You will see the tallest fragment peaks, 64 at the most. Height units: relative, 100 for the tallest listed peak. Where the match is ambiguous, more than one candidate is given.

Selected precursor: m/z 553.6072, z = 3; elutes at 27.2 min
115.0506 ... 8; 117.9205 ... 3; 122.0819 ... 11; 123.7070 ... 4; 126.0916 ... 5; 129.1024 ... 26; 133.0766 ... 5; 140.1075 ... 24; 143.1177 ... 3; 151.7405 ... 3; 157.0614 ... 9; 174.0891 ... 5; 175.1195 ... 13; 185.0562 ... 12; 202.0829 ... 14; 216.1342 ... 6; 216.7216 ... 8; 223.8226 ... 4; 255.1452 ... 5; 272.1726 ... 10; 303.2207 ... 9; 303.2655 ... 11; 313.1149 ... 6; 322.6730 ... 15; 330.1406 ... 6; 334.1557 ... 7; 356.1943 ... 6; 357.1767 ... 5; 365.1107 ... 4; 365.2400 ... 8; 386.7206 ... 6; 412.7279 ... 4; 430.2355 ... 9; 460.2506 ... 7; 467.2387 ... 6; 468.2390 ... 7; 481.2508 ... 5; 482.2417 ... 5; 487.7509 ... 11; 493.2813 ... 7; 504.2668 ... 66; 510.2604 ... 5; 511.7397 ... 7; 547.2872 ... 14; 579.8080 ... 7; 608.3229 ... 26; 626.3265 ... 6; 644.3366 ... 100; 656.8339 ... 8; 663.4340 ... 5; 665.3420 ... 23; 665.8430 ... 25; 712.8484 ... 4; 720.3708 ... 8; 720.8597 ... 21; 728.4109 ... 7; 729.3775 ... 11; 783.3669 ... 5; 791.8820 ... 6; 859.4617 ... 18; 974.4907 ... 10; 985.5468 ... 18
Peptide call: SNQNGK(prop)DSKPSSTPR - 90%
Modifications: propionylation on K6; Chemical formula: C66H111N23O27; Precursor mass error: -1.3 ppm; Matched intensity: 57%; Cleavages seen: 12 of 14; Source protein: Nucleophosmin (NPM1, P06748); Position in protein: 207-221; Protein's organism: Homo sapiens; Neutral mass: 1657.800 Da
What each peak is: y1 at 175.1195, y2 at 272.1726, y4 at 460.2506, y5 at 547.2872, y6 at 644.3366, y6^2 at 322.6730, y7^2 at 386.7206, y8 at 859.4617, y8^2 at 430.2355, y9 at 974.4907, y9^2 at 487.7509, y10^2 at 579.8080, y11^2 at 608.3229, y12^2 at 665.3420, y13^2 at 729.3775, b2 at 202.0829, b3 at 330.1406, y2-NH3 at 255.1452, y3-NH3 at 356.1943, y6-H2O at 626.3265, y12-NH3^2 at 656.8339, y13-H2O^2 at 720.3708, y13-NH3^2 at 720.8597, b2-NH3 at 185.0562, b3-NH3 at 313.1149, a2 at 174.0891, internal-SK at 216.1342, internal-GK(prop)D at 357.1767, y12^2 13C at 665.8430

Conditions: Sample organism: Homo sapiens. The sample: strain: U2OS; material: cells (histone gel bands from total extract). Proteins were digested with trypsin. Fragmentation was carried out by HCD, with Q Exactive HF as the instrument.